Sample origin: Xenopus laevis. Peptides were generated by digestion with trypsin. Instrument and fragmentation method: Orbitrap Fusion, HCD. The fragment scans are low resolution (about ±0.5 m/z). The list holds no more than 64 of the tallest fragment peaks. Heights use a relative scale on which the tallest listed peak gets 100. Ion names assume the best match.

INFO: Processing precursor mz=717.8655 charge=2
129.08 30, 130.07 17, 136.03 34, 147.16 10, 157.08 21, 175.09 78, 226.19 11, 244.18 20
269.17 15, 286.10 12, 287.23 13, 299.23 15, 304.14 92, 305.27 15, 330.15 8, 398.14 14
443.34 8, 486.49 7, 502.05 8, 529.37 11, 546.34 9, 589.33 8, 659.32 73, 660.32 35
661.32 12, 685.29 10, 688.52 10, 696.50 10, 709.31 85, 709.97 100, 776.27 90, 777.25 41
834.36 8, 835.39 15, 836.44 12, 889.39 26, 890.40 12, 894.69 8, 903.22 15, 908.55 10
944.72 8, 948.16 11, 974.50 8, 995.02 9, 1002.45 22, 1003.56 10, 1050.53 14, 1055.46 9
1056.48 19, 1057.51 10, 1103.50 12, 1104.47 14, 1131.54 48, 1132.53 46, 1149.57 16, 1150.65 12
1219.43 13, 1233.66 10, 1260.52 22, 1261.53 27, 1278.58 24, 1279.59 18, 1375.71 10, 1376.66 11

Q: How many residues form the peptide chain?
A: 11 amino acid residues.

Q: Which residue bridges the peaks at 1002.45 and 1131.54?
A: The step is 129.09; glutamate (E) has residue mass 129.04 and matches it.

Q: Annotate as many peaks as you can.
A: 129.08 a1; 157.08 y1-H2O; 175.09 y1; 269.17 b2-NH3; 286.10 b2; 304.14 y2; 330.15 y5²⁺; 443.34 y7-H2O²⁺; 502.05 b8²⁺; 546.34 y4; 659.32 y5; 660.32 y5 M+1; 709.31 prec-H2O²⁺; 776.27 b6; 777.25 b6 M+1; 889.39 b7; 890.40 b7 M+1; 974.50 a8; 1002.45 b8; 1003.56 b8 M+1; 1050.53 y8; 1103.50 a9; 1131.54 b9; 1149.57 y9; 1150.65 y9 M+1; 1260.52 b10; 1261.53 y10-NH3; 1278.58 y10; 1279.59 y10 M+1

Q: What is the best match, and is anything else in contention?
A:
- REVFEDILEER, probability 0.99

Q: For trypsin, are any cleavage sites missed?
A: Cleavage did not occur after R1; the total is 1.

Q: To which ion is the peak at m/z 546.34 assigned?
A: mz=546.34; ion=y4; description=the last 4 residues (LEER), charge 1+

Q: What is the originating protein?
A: Dihydroxyacetone phosphate acyltransferase (gnpat.S, A0A8J0VC43), residues 19 to 29 (not unique: other genes encoding it, 4).